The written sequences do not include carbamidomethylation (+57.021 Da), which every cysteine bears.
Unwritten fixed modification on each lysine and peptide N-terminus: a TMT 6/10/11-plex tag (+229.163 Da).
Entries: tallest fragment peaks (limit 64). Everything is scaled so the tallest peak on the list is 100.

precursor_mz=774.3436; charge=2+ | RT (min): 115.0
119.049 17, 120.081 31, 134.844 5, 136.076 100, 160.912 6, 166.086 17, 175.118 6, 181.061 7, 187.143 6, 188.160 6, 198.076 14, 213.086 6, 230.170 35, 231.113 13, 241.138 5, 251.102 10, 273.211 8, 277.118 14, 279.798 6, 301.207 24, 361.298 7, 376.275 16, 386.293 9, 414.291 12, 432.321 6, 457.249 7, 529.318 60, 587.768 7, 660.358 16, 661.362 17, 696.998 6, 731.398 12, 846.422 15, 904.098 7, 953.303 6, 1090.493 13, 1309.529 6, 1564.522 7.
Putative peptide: AIDMADEDYEF
Posterior probability: 0.99
Mods: only the fixed ones
Error: +1.7 ppm
Share of listed intensity explained: 65%
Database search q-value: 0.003
Source protein: DNA topoisomerase 1 (TOP1, P11387)
Species: Homo sapiens
Cleavage: one end was not made by the enzyme
What each peak is: 120.081: F immonium, 136.076: Y immonium, 166.086: y1, 230.170: cleaved tag, 273.211: a1, 277.118: y2-H2O, 301.207: b1, 386.293: a2, 414.291: b2, 529.318: b3, 660.358: b4, 731.398: b5, 846.422: b6, 1090.493: b8

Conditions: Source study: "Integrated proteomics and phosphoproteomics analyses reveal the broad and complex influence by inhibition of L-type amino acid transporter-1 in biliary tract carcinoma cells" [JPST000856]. Species sampled: Homo sapiens. Cells treated with JPH203 for 1 day; proteins digested, TMT-labelled, phosphopeptides enriched by immobilized metal affinity chromatography (IMAC) or whole proteome analysed; fractionated; LC-MS/MS on Q Exactive with MS2-based TMT quantitation. The sample: strain: KKU-100; material: biliary tract cancer cells; extract: whole proteome. Enzymatic digestion was performed using trypsin. Mass spectrometer: Q Exactive.